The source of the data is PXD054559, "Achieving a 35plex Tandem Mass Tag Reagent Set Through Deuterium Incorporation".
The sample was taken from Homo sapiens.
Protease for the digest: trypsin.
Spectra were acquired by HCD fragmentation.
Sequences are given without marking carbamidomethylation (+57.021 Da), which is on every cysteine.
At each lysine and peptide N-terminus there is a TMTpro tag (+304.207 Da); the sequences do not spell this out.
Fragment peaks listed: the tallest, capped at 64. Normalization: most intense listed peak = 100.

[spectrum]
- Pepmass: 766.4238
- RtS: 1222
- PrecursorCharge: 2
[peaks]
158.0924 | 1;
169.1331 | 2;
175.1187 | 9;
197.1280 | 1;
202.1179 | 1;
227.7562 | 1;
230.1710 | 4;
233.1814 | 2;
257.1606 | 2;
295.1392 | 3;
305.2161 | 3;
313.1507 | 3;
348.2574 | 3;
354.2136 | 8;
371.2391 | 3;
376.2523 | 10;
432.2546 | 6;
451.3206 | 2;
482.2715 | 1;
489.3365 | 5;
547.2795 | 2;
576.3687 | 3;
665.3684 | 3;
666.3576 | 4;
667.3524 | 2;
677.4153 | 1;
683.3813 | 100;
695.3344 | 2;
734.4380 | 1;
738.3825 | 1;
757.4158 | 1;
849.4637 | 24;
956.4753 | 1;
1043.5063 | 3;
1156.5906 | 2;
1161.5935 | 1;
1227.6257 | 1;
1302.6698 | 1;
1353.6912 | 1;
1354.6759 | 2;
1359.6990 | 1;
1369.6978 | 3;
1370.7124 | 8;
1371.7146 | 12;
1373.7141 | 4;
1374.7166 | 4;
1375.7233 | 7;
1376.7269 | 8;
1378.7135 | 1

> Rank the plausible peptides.
ALSTGDPSQPVR, probability 0.99

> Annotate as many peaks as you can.
683.3813 is y6; 849.4637 is b6; 376.2523 is b1; 175.1187 is y1; 354.2136 is y3-17; 489.3365 is b2; 666.3576 is y6-17; 371.2391 is y3; 305.2161 is intact tag; 1043.5063 is y10; 295.1392 is int(PSQ-18); 576.3687 is b3; 348.2574 is a1; 665.3684 is y6-18; 313.1507 is int(PSQ); 1156.5906 is y11; 169.1331 is int(PV-28); 257.1606 is y2-17; 482.2715 is y4-17; 677.4153 is b4; 757.4158 is prec-18(2+); 158.0924 is y1-17; 197.1280 is int(PV); 956.4753 is y9; 734.4380 is b5; 1161.5935 is b9